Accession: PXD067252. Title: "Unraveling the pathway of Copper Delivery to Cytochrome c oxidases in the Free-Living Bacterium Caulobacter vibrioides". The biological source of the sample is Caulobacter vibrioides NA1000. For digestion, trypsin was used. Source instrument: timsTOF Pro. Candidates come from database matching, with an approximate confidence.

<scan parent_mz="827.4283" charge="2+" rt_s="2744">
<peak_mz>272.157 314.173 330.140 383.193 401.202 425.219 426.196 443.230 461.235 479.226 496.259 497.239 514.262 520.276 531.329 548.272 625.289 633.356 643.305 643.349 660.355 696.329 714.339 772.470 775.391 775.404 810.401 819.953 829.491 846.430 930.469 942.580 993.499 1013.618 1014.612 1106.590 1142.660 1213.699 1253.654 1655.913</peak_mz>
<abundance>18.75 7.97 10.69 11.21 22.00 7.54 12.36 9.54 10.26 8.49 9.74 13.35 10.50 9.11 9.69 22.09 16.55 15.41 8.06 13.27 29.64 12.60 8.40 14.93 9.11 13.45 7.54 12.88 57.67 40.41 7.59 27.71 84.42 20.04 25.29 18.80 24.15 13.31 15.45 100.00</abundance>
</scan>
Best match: SLAEFLFADEAAITR, firm, 99%
PTMs: none | Molecular formula: C75H116N18O24 | Calculated mass: 1652.8410 Da | Matched intensity: 41% | Cleavages seen: 8 of 14 | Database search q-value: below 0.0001 | Organism: Caulobacter vibrioides | Measured neutral mass: 1652.842 Da
Interpreted peaks: 993.499: y9 | 846.430: y8 | 660.355: y6 | 548.272: b5 | 401.202: b4 | 1106.590: y10 | 272.157: b3 | 1253.654: y11 | 775.404: y14-NH3^2 | 643.349: b6-H2O | 383.193: b4-H2O | 531.329: y5 | 520.276: a5 | 775.391: y7 | 314.173: internal-LAE